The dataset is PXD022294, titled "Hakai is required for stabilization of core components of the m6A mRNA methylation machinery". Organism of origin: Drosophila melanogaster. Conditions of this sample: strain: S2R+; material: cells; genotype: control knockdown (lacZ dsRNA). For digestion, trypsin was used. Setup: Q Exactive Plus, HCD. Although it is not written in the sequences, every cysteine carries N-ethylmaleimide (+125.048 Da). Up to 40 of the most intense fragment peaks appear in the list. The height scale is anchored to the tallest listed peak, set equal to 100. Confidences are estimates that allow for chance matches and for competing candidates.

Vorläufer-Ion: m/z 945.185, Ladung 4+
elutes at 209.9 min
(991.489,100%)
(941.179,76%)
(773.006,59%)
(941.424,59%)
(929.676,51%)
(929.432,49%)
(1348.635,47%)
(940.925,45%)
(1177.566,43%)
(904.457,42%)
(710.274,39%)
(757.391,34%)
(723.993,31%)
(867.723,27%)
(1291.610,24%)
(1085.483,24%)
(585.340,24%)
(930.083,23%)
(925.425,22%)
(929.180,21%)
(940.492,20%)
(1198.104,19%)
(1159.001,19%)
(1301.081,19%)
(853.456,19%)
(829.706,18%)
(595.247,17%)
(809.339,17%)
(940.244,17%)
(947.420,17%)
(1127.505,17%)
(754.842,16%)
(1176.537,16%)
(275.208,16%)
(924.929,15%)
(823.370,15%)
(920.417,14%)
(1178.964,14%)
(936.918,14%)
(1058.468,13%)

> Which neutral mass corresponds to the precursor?
By the relation M = (m/z − 1.00728) × 4, M is 3776.711 Da.

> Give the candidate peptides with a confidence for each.
* HNDLDDVGKDVYHHTFFEM[Oxidation]LGNWSFGDYFKK 99%

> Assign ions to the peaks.
275.208 (y2) | 585.340 (y4) | 595.247 (b5) | 710.274 (b6) | 723.993 (b18+++) | 754.842 (b13++) | 757.391 (y6) | 773.006 (b19+++) | 809.339 (b7) | 823.370 (b14++) | 829.706 (b21+++) | 867.723 (b22+++) | 904.457 (y7) | 929.180 (prec-CH4SO++++) | 929.432 (prec-CH4SO++++ isotope) | 929.676 (prec-CH4SO++++ 2nd isotope) | 940.925 (prec-NH3++++) | 941.179 (prec-NH3++++ isotope) | 941.424 (prec-NH3++++ 2nd isotope) | 947.420 (b16++) | 991.489 (y8) | 1085.483 (b18++) | 1159.001 (b19++) | 1177.566 (y9) | 1291.610 (y10) | 1301.081 (b22++) | 1348.635 (y11)

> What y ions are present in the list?
y2, y4, y6, y7, y8, y9, y10 and y11.

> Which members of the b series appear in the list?
b5, b6, b7, b13, b14, b16, b18, b19, b21 and b22.